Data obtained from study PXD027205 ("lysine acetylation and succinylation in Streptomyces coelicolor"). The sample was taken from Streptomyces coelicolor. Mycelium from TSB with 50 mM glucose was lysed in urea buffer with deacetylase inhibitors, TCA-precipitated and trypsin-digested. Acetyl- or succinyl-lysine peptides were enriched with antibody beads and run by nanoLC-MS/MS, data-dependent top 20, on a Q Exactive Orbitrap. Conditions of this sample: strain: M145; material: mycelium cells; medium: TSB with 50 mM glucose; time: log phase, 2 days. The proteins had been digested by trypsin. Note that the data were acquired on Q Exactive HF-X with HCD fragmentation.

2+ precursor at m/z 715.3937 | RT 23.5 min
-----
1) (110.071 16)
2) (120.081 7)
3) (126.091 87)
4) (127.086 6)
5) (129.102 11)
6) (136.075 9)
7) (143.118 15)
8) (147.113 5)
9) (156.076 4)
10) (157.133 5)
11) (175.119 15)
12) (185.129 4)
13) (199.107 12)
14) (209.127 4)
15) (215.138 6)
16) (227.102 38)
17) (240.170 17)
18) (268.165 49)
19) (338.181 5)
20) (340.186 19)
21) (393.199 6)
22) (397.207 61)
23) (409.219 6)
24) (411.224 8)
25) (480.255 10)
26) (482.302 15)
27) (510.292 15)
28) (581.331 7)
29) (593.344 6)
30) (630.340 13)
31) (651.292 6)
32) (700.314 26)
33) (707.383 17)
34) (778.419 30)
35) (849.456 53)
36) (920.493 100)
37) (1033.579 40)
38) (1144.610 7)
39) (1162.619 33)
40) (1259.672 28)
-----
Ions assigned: 920.493 [y9] | 126.091 [imm K(ac)-NH3] | 397.207 [b3] | 849.456 [y8] | 268.165 [b2] | 1033.579 [y10] | 227.102 [internal-PE] | 1162.619 [y11] | 778.419 [y7] | 1259.672 [y12] | 340.186 [internal-PEI] | 240.170 [a2] | 707.383 [y6] | 143.118 [a1] | 175.119 [y1] | 510.292 [b4] | 630.340 [y12++] | 199.107 [internal-PE-CO] | 480.255 [y4] | 136.075 [imm Y] | 411.224 [internal-PEIA] | 1144.610 [y11-H2O] | 581.331 [b5] | 409.219 [y3] | 593.344 [y5] | 157.133 [internal-IA-CO] | 338.181 [y2] | 185.129 [internal-IA]
Likeliest peptide: K(ac)PEIAAANIAAYR 0.99
Calculated monoisotopic mass: 1428.7725 Da | Error: +0.2 ppm | Intensity explained: 86% | Cleavages seen: 12 of 12 | Neutral mass: 1428.773 Da | Residues the ladder does not order: none